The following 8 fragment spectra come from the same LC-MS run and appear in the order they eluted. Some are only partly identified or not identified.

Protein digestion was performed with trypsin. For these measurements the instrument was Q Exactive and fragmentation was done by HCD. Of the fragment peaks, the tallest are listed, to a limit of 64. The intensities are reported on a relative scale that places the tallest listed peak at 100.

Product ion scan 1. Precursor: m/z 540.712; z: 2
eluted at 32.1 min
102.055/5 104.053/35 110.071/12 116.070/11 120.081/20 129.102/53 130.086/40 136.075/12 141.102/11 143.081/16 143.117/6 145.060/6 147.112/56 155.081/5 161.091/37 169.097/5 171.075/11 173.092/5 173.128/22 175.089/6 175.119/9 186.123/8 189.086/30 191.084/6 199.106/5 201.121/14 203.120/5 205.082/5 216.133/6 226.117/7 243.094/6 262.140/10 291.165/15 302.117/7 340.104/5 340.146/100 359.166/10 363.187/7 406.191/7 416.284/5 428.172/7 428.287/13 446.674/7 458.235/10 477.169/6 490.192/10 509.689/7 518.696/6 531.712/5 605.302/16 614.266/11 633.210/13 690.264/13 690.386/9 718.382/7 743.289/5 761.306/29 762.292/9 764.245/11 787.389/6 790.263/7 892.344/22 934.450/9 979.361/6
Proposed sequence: TSMAFDDGSK plus a sodium ion in place of a proton (+21.982 Da), site not determined (90%)
Labelled peaks:
102.055/5[unknown] 104.053/35[imm. M] 110.071/12[unknown] 116.070/11[unknown] 120.081/20[imm. F] 129.102/53[y1-H2O] 130.086/40[y1-NH3] 136.075/12[unknown] 141.102/11[unknown] 143.081/16[unknown] 143.117/6[unknown] 145.060/6[int. GS] 147.112/56[y1] 155.081/5[unknown] 161.091/37[a2] 169.097/5[unknown] 171.075/11[b2-H2O] 173.092/5[unknown] 173.128/22[unknown] 175.089/6[unknown] 175.119/9[unknown] 186.123/8[unknown] 189.086/30[b2] 191.084/6[unknown] 199.106/5[unknown] 201.121/14[unknown] 203.120/5[unknown] 205.082/5[unknown] 216.133/6[y2-H2O] 226.117/7[unknown] 243.094/6[unknown] 262.140/10[unknown] 291.165/15[y3] 302.117/7[b3-H2O] 340.104/5[unknown] 340.146/100[unknown] 359.166/10[unknown] 363.187/7[unknown] 406.191/7[unknown] 416.284/5[unknown] 428.172/7[y4] 428.287/13[unknown] 446.674/7[y8++] 458.235/10[unknown] 477.169/6[unknown] 490.192/10[y9++] 509.689/7[unknown] 518.696/6[unknown] 531.712/5[p-H2O++] 605.302/16[unknown] 614.266/11[unknown] 633.210/13[unknown] 690.264/13[y6] 690.386/9[unknown] 718.382/7[unknown] 743.289/5[y7-H2O] 761.306/29[y7] 762.292/9[unknown] 764.245/11[unknown] 787.389/6[unknown] 790.263/7[b7] 892.344/22[y8] 934.450/9[unknown] 979.361/6[unknown]

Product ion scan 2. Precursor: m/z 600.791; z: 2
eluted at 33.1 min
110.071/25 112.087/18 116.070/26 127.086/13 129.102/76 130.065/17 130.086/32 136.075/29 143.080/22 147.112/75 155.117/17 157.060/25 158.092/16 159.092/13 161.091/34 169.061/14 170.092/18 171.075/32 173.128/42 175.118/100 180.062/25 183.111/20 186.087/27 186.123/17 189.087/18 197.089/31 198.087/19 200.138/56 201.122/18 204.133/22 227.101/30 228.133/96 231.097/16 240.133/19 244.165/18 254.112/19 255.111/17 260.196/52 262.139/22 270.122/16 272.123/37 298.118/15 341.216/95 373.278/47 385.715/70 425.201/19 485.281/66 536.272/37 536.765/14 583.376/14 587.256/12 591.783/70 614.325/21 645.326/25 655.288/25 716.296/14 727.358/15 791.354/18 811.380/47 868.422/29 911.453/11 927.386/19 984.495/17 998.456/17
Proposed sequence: TSTVGVTEYDK via the M+1 peak (95%)
Formula: C51H82N12O21; Calculated mass: 1198.5717 Da; Bonds covered: 6 of 10; Stretches of unproven order: T1-S2, T3-V4, G5-V6, T7-E8
Labelled peaks:
110.071/25[unknown] 112.087/18[unknown] 116.070/26[unknown] 127.086/13[unknown] 129.102/76[y1-H2O] 130.065/17[unknown] 130.086/32[y1-NH3] 136.075/29[imm. Y] 143.080/22[unknown] 147.112/75[y1] 155.117/17[unknown] 157.060/25[unknown] 158.092/16[unknown] 159.092/13[unknown] 161.091/34[a2] 169.061/14[unknown] 170.092/18[unknown] 171.075/32[b2-H2O] 173.128/42[unknown] 175.118/100[unknown] 180.062/25[unknown] 183.111/20[unknown] 186.087/27[unknown] 186.123/17[unknown] 189.087/18[b2] 197.089/31[unknown] 198.087/19[unknown] 200.138/56[unknown] 201.122/18[unknown] 204.133/22[unknown] 227.101/30[unknown] 228.133/96[unknown] 231.097/16[unknown] 240.133/19[unknown] 244.165/18[unknown] 254.112/19[unknown] 255.111/17[unknown] 260.196/52[unknown] 262.139/22[y2] 270.122/16[unknown] 272.123/37[b3-H2O] 298.118/15[unknown] 341.216/95[unknown] 373.278/47[unknown] 385.715/70[unknown] 425.201/19[y3] 485.281/66[unknown] 536.272/37[unknown] 536.765/14[unknown] 583.376/14[unknown] 587.256/12[unknown] 591.783/70[p-NH3++] 614.325/21[unknown] 645.326/25[unknown] 655.288/25[y5] 716.296/14[unknown] 727.358/15[unknown] 791.354/18[unknown] 811.380/47[y7] 868.422/29[unknown] 911.453/11[unknown] 927.386/19[unknown] 984.495/17[unknown] 998.456/17[unknown]
Further peaks fit a co-eluting peptide: EWDREPNVR, 2+, precursor 600.79. Ions: 175.118 y1, 485.281 y4, 587.256 b4, 614.325 y5, 716.296 b5, 927.386 b7

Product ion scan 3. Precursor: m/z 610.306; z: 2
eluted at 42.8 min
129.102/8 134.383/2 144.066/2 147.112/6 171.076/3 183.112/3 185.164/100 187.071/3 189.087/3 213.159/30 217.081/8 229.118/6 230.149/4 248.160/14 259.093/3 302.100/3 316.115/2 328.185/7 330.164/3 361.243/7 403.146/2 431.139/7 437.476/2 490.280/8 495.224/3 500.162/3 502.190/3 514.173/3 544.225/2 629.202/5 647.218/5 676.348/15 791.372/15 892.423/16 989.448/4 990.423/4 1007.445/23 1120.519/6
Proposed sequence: VLDTN(deam)GEEITK (99%)
Formula: C51H86N12O22; Calculated mass: 1218.5980 Da; Bonds covered: 9 of 10; Stretches of unproven order: G6-E7
Labelled peaks:
129.102/8[y1-H2O] 134.383/2[unknown] 144.066/2[unknown] 147.112/6[y1] 171.076/3[unknown] 183.112/3[unknown] 185.164/100[a2] 187.071/3[int. GE] 189.087/3[int. DT-CO] 213.159/30[b2] 217.081/8[int. DT] 229.118/6[int. LD] 230.149/4[y2-H2O] 248.160/14[y2] 259.093/3[int. EE] 302.100/3[int. N(deam)GE] 316.115/2[int. GEE] 328.185/7[b3] 330.164/3[y6-NH3++] 361.243/7[y3] 403.146/2[int. TN(deam)GE] 431.139/7[int. N(deam)GEE] 437.476/2[unknown] 490.280/8[y4] 495.224/3[y9-H2O++] 500.162/3[unknown] 502.190/3[unknown] 514.173/3[unknown] 544.225/2[unknown] 629.202/5[unknown] 647.218/5[unknown] 676.348/15[y6] 791.372/15[y7] 892.423/16[y8] 989.448/4[y9-H2O] 990.423/4[y9-NH3] 1007.445/23[y9] 1120.519/6[y10]

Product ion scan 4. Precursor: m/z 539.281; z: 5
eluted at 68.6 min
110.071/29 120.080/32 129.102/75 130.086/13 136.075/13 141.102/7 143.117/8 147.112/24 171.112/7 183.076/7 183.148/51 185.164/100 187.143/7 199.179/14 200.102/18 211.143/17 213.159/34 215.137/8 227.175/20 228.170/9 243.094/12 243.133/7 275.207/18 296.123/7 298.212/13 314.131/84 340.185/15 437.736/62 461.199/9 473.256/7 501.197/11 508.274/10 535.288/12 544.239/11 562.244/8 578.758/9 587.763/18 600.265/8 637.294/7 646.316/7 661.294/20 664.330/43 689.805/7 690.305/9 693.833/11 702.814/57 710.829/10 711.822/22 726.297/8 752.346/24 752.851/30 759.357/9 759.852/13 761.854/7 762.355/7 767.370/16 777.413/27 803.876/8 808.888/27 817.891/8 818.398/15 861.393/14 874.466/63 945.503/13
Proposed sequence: IVAQATHSQHPSEFTIAPIEC(cam)VKK via the M+1 peak (75%)
Labelled peaks:
110.071/29[imm. H] 120.080/32[imm. F] 129.102/75[y1-H2O] 130.086/13[y1-NH3] 136.075/13[unknown] 141.102/7[unknown] 143.117/8[unknown] 147.112/24[y1] 171.112/7[unknown] 183.076/7[unknown] 183.148/51[unknown] 185.164/100[a2] 187.143/7[unknown] 199.179/14[unknown] 200.102/18[unknown] 211.143/17[unknown] 213.159/34[b2] 215.137/8[unknown] 227.175/20[unknown] 228.170/9[unknown] 243.094/12[unknown] 243.133/7[unknown] 275.207/18[y2] 296.123/7[int. PSE-H2O] 298.212/13[unknown] 314.131/84[int. PSE] 340.185/15[int. PIE] 437.736/62[unknown] 461.199/9[int. PSEF] 473.256/7[unknown] 501.197/11[unknown] 508.274/10[unknown] 535.288/12[unknown] 544.239/11[unknown] 562.244/8[int. PSEFT] 578.758/9[unknown] 587.763/18[unknown] 600.265/8[unknown] 637.294/7[unknown] 646.316/7[y5-NH3] 661.294/20[unknown] 664.330/43[unknown] 689.805/7[unknown] 690.305/9[unknown] 693.833/11[b13++] 702.814/57[unknown] 710.829/10[unknown] 711.822/22[unknown] 726.297/8[unknown] 752.346/24[unknown] 752.851/30[unknown] 759.357/9[unknown] 759.852/13[unknown] 761.854/7[unknown] 762.355/7[unknown] 767.370/16[b14++] 777.413/27[unknown] 803.876/8[unknown] 808.888/27[b15-H2O++] 817.891/8[b15++] 818.398/15[b15++ M+1] 861.393/14[unknown] 874.466/63[unknown] 945.503/13[unknown]

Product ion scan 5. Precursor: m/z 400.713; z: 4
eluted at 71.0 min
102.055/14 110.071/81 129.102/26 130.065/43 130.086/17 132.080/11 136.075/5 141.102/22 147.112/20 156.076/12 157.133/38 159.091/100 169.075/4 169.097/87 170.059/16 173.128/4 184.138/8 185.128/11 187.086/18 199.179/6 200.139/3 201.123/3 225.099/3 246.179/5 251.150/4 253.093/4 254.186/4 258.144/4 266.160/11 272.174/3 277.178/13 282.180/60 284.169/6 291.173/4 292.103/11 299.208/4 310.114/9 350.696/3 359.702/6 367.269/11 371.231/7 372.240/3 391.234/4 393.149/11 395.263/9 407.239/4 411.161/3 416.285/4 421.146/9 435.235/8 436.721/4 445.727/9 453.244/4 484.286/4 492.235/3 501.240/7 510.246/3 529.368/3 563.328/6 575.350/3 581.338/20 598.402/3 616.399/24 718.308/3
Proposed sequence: PAIIWEGDHPSLHK (99%)
Formula: C74H110N20O20; Calculated mass: 1598.8205 Da; Bonds covered: 10 of 13; Stretches of unproven order: P1-A2, G7-D8, S11-L12
Labelled peaks:
102.055/14[imm. E] 110.071/81[imm. H] 129.102/26[y1-H2O] 130.065/43[unknown] 130.086/17[y1-NH3] 132.080/11[unknown] 136.075/5[unknown] 141.102/22[a2] 147.112/20[y1] 156.076/12[unknown] 157.133/38[int. AI-CO] 159.091/100[imm. W] 169.075/4[unknown] 169.097/87[b2] 170.059/16[unknown] 173.128/4[int. SL-CO] 184.138/8[unknown] 185.128/11[int. AI] 187.086/18[unknown] 199.179/6[unknown] 200.139/3[unknown] 201.123/3[int. SL] 225.099/3[int. DH-CO] 246.179/5[unknown] 251.150/4[int. LH] 253.093/4[int. DH] 254.186/4[a3] 258.144/4[unknown] 266.160/11[y2-H2O] 272.174/3[unknown] 277.178/13[unknown] 282.180/60[b3] 284.169/6[y2] 291.173/4[y5++] 292.103/11[unknown] 299.208/4[unknown] 310.114/9[int. GDH] 350.696/3[y6-H2O++] 359.702/6[y6++] 367.269/11[a4] 371.231/7[unknown] 372.240/3[unknown] 391.234/4[unknown] 393.149/11[unknown] 395.263/9[b4] 407.239/4[unknown] 411.161/3[unknown] 416.285/4[unknown] 421.146/9[unknown] 435.235/8[int. HPSL] 436.721/4[y8-H2O++] 445.727/9[y8++] 453.244/4[unknown] 484.286/4[y4] 492.235/3[unknown] 501.240/7[b9-H2O++] 510.246/3[b9++] 529.368/3[unknown] 563.328/6[b5-H2O] 575.350/3[unknown] 581.338/20[b5] 598.402/3[unknown] 616.399/24[unknown] 718.308/3[unknown]

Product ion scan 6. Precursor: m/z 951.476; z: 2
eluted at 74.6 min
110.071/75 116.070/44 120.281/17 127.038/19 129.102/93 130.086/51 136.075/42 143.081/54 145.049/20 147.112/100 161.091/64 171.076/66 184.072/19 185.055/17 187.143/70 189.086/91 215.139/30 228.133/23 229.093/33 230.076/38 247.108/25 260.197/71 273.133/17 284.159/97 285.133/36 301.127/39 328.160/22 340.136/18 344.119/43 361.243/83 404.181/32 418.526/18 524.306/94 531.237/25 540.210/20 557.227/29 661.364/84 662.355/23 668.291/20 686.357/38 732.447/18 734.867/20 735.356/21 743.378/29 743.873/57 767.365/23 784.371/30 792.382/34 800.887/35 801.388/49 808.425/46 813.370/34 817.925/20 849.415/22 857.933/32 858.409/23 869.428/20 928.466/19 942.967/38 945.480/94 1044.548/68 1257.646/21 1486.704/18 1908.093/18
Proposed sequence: STIN(deam)NNNVVHFHYTLK (55%) / STINN(deam)NNVVHFHYTLK (40%)
The site of the modification is ambiguous.
Labelled peaks (first sequence):
110.071/75[imm. H] 116.070/44[unknown] 120.281/17[unknown] 127.038/19[unknown] 129.102/93[y1-H2O] 130.086/51[y1-NH3] 136.075/42[imm. Y] 143.081/54[unknown] 145.049/20[unknown] 147.112/100[y1] 161.091/64[a2] 171.076/66[b2-H2O] 184.072/19[unknown] 185.055/17[unknown] 187.143/70[int. TI-CO] 189.086/91[b2] 215.139/30[int. TI] 228.133/23[unknown] 229.093/33[int. NN] 230.076/38[int. N(deam)N] 247.108/25[unknown] 260.197/71[y2] 273.133/17[int. HY-CO] 284.159/97[b3-H2O] 285.133/36[int. HF] 301.127/39[int. HY] 328.160/22[int. NNV] 340.136/18[unknown] 344.119/43[int. N(deam)NN] 361.243/83[y3] 404.181/32[unknown] 418.526/18[unknown] 524.306/94[y4] 531.237/25[b5] 540.210/20[unknown] 557.227/29[unknown] 661.364/84[y5] 662.355/23[unknown] 668.291/20[unknown] 686.357/38[y11++] 732.447/18[unknown] 734.867/20[y12-NH3++] 735.356/21[unknown] 743.378/29[y12++] 743.873/57[unknown] 767.365/23[unknown] 784.371/30[unknown] 792.382/34[y13-NH3++] 800.887/35[y13++] 801.388/49[y13++ M+1] 808.425/46[y6] 813.370/34[b14-NH3++] 817.925/20[unknown] 849.415/22[unknown] 857.933/32[unknown] 858.409/23[unknown] 869.428/20[b15-H2O++] 928.466/19[y7-NH3] 942.967/38[p-NH3++] 945.480/94[y7] 1044.548/68[y8] 1257.646/21[y10] 1486.704/18[unknown] 1908.093/18[unknown]

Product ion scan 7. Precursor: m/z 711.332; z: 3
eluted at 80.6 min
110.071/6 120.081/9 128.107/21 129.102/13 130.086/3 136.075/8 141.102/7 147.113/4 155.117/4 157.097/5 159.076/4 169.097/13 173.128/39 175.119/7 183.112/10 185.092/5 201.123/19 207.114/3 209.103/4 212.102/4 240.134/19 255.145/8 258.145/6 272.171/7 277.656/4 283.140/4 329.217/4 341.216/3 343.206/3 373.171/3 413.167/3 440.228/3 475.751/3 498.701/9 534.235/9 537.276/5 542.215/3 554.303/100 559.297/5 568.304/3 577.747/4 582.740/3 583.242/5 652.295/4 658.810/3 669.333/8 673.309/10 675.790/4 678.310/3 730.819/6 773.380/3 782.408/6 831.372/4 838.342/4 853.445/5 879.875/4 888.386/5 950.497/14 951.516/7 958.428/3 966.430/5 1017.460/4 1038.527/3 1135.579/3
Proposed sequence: VTGVDTVDGNVSPAIDPNAPR with a calcium ion in place of two protons (+37.947 Da); the site is not settled (90%)
Labelled peaks:
110.071/6[unknown] 120.081/9[unknown] 128.107/21[unknown] 129.102/13[int. GV-CO] 130.086/3[unknown] 136.075/8[unknown] 141.102/7[int. PA-CO] 147.113/4[unknown] 155.117/4[unknown] 157.097/5[int. GV] 159.076/4[int. TG] 169.097/13[int. PA] 173.128/39[a2] 175.119/7[y1] 183.112/10[b2-H2O] 185.092/5[int. SP] 201.123/19[b2] 207.114/3[unknown] 209.103/4[unknown] 212.102/4[int. PN] 240.134/19[b3-H2O] 255.145/8[y2-NH3] 258.145/6[b3] 272.171/7[y2] 277.656/4[y5++] 283.140/4[int. PNA] 329.217/4[unknown] 341.216/3[unknown] 343.206/3[y3] 373.171/3[int. TGVD] 413.167/3[unknown] 440.228/3[y4-NH3] 475.751/3[y9++] 498.701/9[unknown] 534.235/9[unknown] 537.276/5[y5-NH3] 542.215/3[unknown] 554.303/100[y5] 559.297/5[unknown] 568.304/3[unknown] 577.747/4[unknown] 582.740/3[unknown] 583.242/5[unknown] 652.295/4[y6-NH3] 658.810/3[unknown] 669.333/8[y6] 673.309/10[unknown] 675.790/4[unknown] 678.310/3[y20+++] 730.819/6[y14++] 773.380/3[unknown] 782.408/6[y7] 831.372/4[unknown] 838.342/4[unknown] 853.445/5[y8] 879.875/4[y17-NH3++] 888.386/5[y17++] 950.497/14[y9] 951.516/7[unknown] 958.428/3[unknown] 966.430/5[y19++] 1017.460/4[unknown] 1038.527/3[unknown] 1135.579/3[unknown]

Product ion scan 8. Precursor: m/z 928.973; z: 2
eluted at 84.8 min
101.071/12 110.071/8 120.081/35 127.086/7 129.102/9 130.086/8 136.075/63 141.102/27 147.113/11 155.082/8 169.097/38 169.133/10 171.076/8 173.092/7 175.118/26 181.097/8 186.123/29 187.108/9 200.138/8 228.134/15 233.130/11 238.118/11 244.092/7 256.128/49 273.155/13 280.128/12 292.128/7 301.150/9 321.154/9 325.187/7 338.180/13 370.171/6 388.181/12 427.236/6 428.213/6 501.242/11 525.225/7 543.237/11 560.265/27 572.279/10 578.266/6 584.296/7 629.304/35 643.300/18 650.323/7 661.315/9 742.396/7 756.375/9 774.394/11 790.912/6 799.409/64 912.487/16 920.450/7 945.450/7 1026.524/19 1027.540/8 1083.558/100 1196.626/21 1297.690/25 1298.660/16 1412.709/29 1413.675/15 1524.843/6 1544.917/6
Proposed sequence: ATSK(cam)DTIGNLGLGAYYR (75%)
Labelled peaks:
101.071/12[unknown] 110.071/8[unknown] 120.081/35[unknown] 127.086/7[unknown] 129.102/9[unknown] 130.086/8[unknown] 136.075/63[imm. Y] 141.102/27[unknown] 147.113/11[unknown] 155.082/8[b2-H2O] 169.097/38[unknown] 169.133/10[unknown] 171.076/8[unknown] 173.092/7[b2] 175.118/26[y1] 181.097/8[unknown] 186.123/29[unknown] 187.108/9[unknown] 200.138/8[int. NL-CO] 228.134/15[int. NL] 233.130/11[unknown] 238.118/11[unknown] 244.092/7[unknown] 256.128/49[unknown] 273.155/13[int. SK(cam)] 280.128/12[unknown] 292.128/7[int. GAY] 301.150/9[int. K(cam)D] 321.154/9[y2-NH3] 325.187/7[unknown] 338.180/13[y2] 370.171/6[int. SK(cam)D-H2O] 388.181/12[int. SK(cam)D] 427.236/6[b4-H2O] 428.213/6[b4-NH3] 501.242/11[y3] 525.225/7[unknown] 543.237/11[b5-NH3] 560.265/27[b5] 572.279/10[y4] 578.266/6[unknown] 584.296/7[unknown] 629.304/35[y5] 643.300/18[b6-H2O] 650.323/7[unknown] 661.315/9[b6] 742.396/7[y6] 756.375/9[b7-H2O] 774.394/11[b7] 790.912/6[y14-NH3++] 799.409/64[y7] 912.487/16[y8] 920.450/7[p-NH3++] 945.450/7[b9] 1026.524/19[y9] 1027.540/8[unknown] 1083.558/100[y10] 1196.626/21[y11] 1297.690/25[y12] 1298.660/16[unknown] 1412.709/29[y13] 1413.675/15[unknown] 1524.843/6[unknown] 1544.917/6[unknown]